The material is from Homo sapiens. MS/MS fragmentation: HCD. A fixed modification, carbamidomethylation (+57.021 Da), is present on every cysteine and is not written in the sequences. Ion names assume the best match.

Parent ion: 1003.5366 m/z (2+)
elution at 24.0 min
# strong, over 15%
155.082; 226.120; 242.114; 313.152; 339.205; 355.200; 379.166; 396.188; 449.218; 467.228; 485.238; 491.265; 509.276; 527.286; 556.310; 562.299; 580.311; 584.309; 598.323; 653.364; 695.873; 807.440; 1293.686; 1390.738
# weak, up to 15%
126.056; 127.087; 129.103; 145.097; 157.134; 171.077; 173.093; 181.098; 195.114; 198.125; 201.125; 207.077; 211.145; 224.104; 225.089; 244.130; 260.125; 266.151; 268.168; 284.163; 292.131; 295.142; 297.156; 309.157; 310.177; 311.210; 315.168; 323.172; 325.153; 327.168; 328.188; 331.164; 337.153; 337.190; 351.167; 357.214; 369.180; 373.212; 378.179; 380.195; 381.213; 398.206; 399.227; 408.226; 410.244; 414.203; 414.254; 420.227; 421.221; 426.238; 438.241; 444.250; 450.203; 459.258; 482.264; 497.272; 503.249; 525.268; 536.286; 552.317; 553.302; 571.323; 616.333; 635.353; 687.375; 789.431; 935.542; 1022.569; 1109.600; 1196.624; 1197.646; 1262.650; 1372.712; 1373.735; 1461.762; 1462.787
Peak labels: 129.103 is y1-18, 201.125 is b2, 226.120 is int(TAA-18), 242.114 is int(STA-18), 244.130 is int(TAA), 260.125 is int(STA), 266.151 is int(APP), 284.163 is b3-18, 295.142 is int(PQS-18), 313.152 is int(PQS), 315.168 is int(AATA), 323.172 is int(PPQ), 331.164 is int(STAA), 355.200 is b4-18, 369.180 is int(PPSS), 373.212 is b4, 420.227 is int(PPPQ), 426.238 is b5-18, 444.250 is b5, 459.258 is y4, 527.286 is b6-18, 556.310 is y5, 584.309 is int(PPSSSK), 598.323 is b7-18, 616.333 is b7, 635.353 is y6-18, 653.364 is y6, 695.873 is y14(2+), 789.431 is y8-18, 807.440 is y8, 935.542 is y9, 1022.569 is y10, 1109.600 is y11, 1196.624 is y12, 1293.686 is y13, 1390.738 is y14
First choice: LSTAATAPPSSSKPGPPPQSK
ID confidence: 99%
PTMs: none | Molecular formula: C87H144N24O30 | Mass error: +5.3 ppm | Explained intensity: 51% | From protein: Serine/threonine-protein kinase PAK 6 (PAK6, Q9NQU5) | Taxon: Homo sapiens | Neutral mass: 2005.059 Da | Stretches of unproven order: L1-S2, T3-A4, T6-A7, P14-G15, P18-K21